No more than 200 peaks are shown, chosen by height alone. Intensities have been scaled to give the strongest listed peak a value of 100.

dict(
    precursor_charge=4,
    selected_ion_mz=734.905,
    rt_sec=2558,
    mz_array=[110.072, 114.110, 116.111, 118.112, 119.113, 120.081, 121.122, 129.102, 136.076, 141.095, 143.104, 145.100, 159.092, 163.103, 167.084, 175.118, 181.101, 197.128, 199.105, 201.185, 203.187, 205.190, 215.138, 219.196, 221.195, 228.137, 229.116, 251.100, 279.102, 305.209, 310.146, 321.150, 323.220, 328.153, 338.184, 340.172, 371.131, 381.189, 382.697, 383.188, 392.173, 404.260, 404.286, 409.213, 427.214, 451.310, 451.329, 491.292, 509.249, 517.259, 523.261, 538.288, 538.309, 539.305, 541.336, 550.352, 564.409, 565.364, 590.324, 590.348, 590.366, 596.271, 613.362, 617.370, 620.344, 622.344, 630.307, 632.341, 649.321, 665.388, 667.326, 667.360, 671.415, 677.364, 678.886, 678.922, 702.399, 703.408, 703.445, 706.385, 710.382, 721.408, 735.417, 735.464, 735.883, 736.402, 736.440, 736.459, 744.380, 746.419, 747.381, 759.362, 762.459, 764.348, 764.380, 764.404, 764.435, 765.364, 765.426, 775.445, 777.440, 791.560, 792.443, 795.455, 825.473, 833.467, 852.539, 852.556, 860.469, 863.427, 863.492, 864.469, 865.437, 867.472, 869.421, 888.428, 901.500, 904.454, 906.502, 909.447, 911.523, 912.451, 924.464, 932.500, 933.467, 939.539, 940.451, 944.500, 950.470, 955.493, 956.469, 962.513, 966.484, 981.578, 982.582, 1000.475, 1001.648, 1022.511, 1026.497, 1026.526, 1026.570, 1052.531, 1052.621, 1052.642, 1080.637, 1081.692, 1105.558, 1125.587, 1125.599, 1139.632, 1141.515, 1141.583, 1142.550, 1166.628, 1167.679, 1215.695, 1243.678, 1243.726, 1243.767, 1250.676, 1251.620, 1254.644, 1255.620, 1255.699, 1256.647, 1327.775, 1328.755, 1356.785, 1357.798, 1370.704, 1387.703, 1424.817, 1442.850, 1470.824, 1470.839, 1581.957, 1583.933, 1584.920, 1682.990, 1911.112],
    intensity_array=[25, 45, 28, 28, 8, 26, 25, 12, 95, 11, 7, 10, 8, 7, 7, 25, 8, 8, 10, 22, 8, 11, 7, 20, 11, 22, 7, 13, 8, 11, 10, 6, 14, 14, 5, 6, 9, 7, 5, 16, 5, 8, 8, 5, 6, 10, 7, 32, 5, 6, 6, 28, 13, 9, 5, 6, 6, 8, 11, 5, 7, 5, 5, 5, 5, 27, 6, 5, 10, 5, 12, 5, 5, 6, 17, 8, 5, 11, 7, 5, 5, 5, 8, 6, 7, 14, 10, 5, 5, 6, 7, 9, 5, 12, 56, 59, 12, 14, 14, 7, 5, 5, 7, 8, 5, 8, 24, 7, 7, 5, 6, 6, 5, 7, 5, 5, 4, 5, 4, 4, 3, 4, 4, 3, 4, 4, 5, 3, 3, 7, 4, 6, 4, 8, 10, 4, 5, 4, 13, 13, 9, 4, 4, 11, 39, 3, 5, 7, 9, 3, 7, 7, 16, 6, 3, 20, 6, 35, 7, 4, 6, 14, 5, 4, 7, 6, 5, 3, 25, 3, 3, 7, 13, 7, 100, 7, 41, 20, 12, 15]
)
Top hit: [iTRAQ8plex]-K[iTRAQ8plex]DEVYLNLVLDYVPETVYR (99%)
Mods: an iTRAQ 8-plex tag on the N-terminus and an iTRAQ 8-plex tag on K1
Formula: C122[13C]14H214N30[15N]2O39
Bonds covered: 14 of 18
Protein: Glycogen synthase kinase-3 beta (GSK3B, A0ABI7YD29)
Species: Felis catus
Neutral mass: 2935.591 Da
Residues whose order the peaks leave open: K1-D2, L10-D11, Y12-V13, P14-E15
Peak labels:
175.118: y1
338.184: y2
538.288: y4
764.404: y6
382.697: y6^2
1026.526: y8
1254.644: y10
677.364: y11^2
852.539: b2
981.578: b3
491.292: b3^2
1080.637: b4
1243.726: b5
1356.785: b6
1470.839: b7
1583.933: b8
1682.990: b9
1911.112: b11
1250.676: b16^2
321.150: y2-NH3
649.321: y5-H2O
747.381: y6-NH3
613.362: b5-H2O^2
1442.850: a7
136.076: immonium Y
114.110: reporter ion
116.111: reporter ion
118.112: reporter ion
119.113: reporter ion
121.122: reporter ion
982.582: b3+i

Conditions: Sample species: Felis catus. Sample conditions: time: 7 days post-infection. Protease used: trypsin. Which instrument? TripleTOF 5600.